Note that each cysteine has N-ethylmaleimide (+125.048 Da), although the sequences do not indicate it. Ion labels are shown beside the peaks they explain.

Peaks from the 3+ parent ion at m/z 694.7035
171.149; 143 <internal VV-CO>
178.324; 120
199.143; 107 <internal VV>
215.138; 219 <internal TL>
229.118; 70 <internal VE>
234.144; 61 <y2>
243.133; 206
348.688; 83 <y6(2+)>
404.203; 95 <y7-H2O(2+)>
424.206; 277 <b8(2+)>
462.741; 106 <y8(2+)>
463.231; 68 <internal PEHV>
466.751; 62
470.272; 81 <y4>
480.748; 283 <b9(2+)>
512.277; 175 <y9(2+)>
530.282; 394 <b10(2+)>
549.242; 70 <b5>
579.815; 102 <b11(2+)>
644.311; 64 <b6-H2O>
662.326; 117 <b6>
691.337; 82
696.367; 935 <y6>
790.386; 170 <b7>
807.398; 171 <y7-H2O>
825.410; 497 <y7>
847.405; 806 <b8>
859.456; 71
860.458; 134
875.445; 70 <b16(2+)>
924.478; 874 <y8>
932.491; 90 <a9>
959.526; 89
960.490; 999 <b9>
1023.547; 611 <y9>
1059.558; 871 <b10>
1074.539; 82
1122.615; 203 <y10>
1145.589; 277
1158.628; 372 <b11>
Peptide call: [-17.0265]-QQAHTLQGLVVVEPEHVSK (confidence 99%)
PTMs: cyclisation to pyroglutamate on the N-terminus | Molecular formula: C92H148N26O29 | Explained intensity: 89% | Cleavages seen: 12 of 18 | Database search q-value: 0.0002 | Observed mass: 2081.089 Da

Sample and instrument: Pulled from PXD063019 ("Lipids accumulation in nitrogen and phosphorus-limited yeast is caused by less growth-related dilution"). Organisms in this study: Yarrowia lipolytica and Rhodotorula toruloides. Recorded for this sample: strain: IFO0880; material: cells; method: label-free data-dependent acquisition, Orbitrap Fusion Lumos. Proteolysis: trypsin. Note that fragmentation was by HCD.